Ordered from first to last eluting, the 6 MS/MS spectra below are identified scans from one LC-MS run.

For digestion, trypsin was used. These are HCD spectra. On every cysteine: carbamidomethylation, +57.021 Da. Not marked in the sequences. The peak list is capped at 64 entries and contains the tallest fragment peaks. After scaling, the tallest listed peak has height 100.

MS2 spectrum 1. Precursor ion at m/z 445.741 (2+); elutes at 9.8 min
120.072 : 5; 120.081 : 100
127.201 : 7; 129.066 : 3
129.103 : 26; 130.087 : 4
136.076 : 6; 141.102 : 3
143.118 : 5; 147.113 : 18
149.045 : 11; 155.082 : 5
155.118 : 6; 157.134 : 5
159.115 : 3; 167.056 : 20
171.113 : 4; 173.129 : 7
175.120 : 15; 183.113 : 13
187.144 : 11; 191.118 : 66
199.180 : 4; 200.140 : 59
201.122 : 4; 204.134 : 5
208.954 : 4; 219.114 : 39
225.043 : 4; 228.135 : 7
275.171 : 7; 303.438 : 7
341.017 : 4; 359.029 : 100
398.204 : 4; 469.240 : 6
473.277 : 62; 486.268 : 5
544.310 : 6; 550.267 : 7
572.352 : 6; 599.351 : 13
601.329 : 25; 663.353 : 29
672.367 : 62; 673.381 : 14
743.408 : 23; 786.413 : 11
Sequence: FAAGAPTAGK - 99%
Identified fragments: 147.113 y1; 204.134 y2; 275.171 y3; 473.277 y5; 544.310 y6; 601.329 y7; 672.367 y8; 743.408 y9; 219.114 b2; 129.103 y1-H2O; 130.087 y1-NH3; 228.135 y5-H2O++; 191.118 a2; 129.066 int. AG; 120.081 immonium F

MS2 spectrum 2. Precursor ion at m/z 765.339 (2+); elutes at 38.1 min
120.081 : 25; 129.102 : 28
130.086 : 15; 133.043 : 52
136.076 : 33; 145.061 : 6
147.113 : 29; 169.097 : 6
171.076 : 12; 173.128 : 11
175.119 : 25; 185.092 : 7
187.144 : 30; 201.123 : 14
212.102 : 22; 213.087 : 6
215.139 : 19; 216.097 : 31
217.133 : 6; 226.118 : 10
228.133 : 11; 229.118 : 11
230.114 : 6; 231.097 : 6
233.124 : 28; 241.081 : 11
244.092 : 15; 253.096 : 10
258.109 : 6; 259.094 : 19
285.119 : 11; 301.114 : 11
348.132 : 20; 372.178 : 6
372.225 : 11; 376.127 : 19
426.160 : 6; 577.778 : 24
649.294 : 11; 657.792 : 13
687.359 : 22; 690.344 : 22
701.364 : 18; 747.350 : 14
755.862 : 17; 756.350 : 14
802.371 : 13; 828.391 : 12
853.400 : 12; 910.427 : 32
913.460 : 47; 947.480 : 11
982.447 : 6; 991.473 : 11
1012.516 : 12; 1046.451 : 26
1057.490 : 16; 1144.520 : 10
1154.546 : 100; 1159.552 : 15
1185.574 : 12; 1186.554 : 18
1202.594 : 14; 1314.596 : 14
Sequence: SGACPFGYGEQAASK - 99%
Identified fragments: 147.113 y1; 690.344 y7; 853.400 y8; 910.427 y9; 1057.490 y10; 1154.546 y11; 577.778 y11++; 657.792 y12++; 145.061 b2; 216.097 b3; 376.127 b4; 129.102 y1-H2O; 130.086 y1-NH3; 348.132 a4; 212.102 int. AAS-H2O; 230.114 int. AAS; 120.081 immonium F; 133.043 immonium C(cam); 136.076 immonium Y

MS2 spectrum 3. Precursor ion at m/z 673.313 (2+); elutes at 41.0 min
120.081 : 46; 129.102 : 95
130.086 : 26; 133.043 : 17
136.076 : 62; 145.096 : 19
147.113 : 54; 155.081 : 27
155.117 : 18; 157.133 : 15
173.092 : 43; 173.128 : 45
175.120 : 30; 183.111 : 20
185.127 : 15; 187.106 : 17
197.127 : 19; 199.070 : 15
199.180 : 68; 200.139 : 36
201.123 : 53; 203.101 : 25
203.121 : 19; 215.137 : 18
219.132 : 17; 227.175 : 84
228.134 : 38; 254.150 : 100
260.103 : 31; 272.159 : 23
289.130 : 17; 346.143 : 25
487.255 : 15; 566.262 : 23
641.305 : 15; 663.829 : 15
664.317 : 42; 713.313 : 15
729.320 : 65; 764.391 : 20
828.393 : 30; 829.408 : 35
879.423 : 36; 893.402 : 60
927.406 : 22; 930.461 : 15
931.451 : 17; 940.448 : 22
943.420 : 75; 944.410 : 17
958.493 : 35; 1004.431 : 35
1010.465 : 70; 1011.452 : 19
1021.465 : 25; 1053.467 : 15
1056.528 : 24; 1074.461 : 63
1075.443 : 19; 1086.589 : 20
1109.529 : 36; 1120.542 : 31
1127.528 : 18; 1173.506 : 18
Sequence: ATVMDVYNSM(ox)AK - 99%
Identified fragments: 147.113 y1; 566.262 y5; 729.320 y6; 828.393 y7; 943.420 y8; 1074.461 y9; 173.092 b2; 272.159 b3; 129.102 y1-H2O; 130.086 y1-NH3; 200.139 y2-H2O; 201.123 y2-NH3; 764.391 y7-CH4SO; 879.423 y8-CH4SO; 1010.465 y9-CH4SO; 1109.529 y10-CH4SO; 155.081 b2-H2O; 254.150 b3-H2O; 145.096 a2; 346.143 int. VMD; 136.076 immonium Y

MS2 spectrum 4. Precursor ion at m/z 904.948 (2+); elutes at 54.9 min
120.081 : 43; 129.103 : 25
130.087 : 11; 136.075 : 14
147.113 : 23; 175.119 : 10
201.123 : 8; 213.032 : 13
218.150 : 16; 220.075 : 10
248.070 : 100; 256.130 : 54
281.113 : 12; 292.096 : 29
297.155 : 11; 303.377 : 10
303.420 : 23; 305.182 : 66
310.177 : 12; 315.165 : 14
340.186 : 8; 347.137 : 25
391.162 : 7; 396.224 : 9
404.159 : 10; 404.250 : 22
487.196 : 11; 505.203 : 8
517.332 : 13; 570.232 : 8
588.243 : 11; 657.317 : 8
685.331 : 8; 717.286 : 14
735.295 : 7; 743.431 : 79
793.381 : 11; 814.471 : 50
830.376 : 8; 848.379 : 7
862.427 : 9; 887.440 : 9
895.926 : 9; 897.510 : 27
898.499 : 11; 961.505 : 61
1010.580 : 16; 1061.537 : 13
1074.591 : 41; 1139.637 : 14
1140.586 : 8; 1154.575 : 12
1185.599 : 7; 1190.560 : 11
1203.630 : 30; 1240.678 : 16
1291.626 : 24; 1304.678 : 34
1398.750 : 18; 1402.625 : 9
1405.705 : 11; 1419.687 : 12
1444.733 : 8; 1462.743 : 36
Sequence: SCVGTTEIM(ox)APELVSAK - 90%
Identified fragments: 147.113 y1; 218.150 y2; 305.182 y3; 404.250 y4; 517.332 y5; 743.431 y7; 814.471 y8; 961.505 y9; 1074.591 y10; 1203.630 y11; 1304.678 y12; 1405.705 y13; 1462.743 y14; 248.070 b2; 347.137 b3; 404.159 b4; 505.203 b5; 735.295 b7; 848.379 b8; 129.103 y1-H2O; 130.087 y1-NH3; 201.123 y2-NH3; 897.510 y9-CH4SO; 1139.637 y11-CH4SO; 1240.678 y12-CH4SO; 1398.750 y14-CH4SO; 1444.733 y14-H2O; 487.196 b5-H2O; 588.243 b6-H2O; 717.286 b7-H2O; 830.376 b8-H2O; 220.075 a2; 895.926 prec-H2O++; 340.186 int. PEL

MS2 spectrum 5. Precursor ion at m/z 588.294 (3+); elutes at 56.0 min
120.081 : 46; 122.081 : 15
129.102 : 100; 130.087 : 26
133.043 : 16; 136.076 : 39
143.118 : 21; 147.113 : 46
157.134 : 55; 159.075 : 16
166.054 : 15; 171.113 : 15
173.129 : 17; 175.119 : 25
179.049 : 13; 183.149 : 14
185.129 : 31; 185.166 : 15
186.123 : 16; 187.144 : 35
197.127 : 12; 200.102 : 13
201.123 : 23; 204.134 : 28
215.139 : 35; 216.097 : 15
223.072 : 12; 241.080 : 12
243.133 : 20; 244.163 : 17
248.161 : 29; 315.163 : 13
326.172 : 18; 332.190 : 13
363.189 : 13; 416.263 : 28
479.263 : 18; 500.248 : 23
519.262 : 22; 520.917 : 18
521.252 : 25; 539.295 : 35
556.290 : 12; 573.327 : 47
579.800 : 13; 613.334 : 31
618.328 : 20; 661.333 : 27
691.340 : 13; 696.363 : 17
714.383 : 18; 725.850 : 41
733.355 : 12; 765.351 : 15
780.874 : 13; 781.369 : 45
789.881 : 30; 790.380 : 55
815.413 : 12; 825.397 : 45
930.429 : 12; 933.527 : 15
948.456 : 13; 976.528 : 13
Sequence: ERDVLTTGTGCPIDTK - 99%
Identified fragments: 147.113 y1; 248.161 y2; 363.189 y3; 573.327 y5; 733.355 y6; 790.380 y7; 948.456 y9; 500.248 b4; 613.334 b5; 714.383 b6; 129.102 y1-H2O; 130.087 y1-NH3; 556.290 y5-NH3; 930.429 y9-H2O; 696.363 b6-H2O; 216.097 int. GTG; 326.172 int. PID; 133.043 immonium C(cam)

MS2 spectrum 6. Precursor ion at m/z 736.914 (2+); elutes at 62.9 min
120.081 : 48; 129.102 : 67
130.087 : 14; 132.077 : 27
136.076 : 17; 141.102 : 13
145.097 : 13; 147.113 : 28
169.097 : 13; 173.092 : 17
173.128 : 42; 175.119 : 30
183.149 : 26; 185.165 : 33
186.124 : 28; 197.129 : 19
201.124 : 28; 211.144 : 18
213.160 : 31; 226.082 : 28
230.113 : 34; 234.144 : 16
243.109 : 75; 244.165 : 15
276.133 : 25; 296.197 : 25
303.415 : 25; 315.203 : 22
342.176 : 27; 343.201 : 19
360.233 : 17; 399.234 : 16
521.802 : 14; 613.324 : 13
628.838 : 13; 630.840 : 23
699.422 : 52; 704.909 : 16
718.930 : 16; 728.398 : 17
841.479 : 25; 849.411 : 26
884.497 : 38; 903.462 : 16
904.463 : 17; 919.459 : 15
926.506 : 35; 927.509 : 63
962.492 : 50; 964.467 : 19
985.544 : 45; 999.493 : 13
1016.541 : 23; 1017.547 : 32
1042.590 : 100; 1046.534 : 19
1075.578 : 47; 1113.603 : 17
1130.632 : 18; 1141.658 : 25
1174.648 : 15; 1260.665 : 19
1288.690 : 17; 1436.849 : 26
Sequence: LVFQTGQPIEGKR - 99%
Identified fragments: 175.119 y1; 699.422 y6; 884.497 y8; 985.544 y9; 1260.665 y11; 630.840 y11++; 213.160 b2; 360.233 b3; 1113.603 b10; 185.165 a2; 728.398 prec-NH3++; 120.081 immonium F